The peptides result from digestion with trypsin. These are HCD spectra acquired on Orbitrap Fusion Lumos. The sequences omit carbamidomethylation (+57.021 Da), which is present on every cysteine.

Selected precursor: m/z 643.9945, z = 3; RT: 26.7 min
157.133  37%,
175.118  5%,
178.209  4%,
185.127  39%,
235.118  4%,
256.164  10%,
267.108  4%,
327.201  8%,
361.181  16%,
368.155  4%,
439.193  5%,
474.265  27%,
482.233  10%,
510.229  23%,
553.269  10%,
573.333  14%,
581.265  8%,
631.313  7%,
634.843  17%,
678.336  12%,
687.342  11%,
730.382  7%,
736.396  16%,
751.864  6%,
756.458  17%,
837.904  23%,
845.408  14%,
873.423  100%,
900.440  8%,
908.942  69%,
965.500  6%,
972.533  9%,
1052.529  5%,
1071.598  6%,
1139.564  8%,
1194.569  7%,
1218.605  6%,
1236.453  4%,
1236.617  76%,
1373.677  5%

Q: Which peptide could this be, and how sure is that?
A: IAAATEHPSSGTAYVLGER [confident, 99%]

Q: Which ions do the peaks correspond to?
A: 873.42 [y17^2+], 1236.62 [y12], 908.94 [y18^2+], 185.13 [b2], 157.13 [a2], 474.27 [y4], 837.90 [y16^2+], 736.40 [y6], 361.18 [y3], 573.33 [y5], 678.34 [y13-18^2+], 687.34 [y13^2+], 256.16 [b3], 553.27 [b12-18^2+], 1139.56 [y11], 327.20 [b4], 1194.57 [b13], 1218.61 [y12-18], 751.86 [y14^2+], 965.50 [y9], 1052.53 [y10], 439.19 [internal ATEH], 1373.68 [y13], 175.12 [y1], 235.12 [internal HP], 368.16 [internal TEH], 267.11 [internal EH]